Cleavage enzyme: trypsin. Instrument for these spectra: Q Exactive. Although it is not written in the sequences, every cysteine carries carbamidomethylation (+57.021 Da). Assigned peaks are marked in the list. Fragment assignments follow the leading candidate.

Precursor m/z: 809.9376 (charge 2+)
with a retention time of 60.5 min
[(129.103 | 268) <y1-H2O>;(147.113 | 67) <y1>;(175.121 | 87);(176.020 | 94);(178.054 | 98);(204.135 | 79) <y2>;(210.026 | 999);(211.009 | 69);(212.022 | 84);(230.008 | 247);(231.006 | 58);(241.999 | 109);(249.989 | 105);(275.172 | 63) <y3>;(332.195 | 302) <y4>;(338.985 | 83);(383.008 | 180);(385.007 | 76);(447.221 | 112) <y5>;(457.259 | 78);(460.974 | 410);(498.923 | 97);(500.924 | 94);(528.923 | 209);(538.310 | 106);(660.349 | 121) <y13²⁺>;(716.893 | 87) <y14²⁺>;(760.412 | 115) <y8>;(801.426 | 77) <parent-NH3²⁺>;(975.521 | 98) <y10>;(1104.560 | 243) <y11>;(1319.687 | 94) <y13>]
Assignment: VSISKENTTIVDGAGK
How sure: high
Modified residues: none; Calculated monoisotopic mass: 1617.8574 Da; Cleavages seen: 10 of 15; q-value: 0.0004; Stretches of unproven order: V1-S2, S4-K5, N7-T8, T9-V11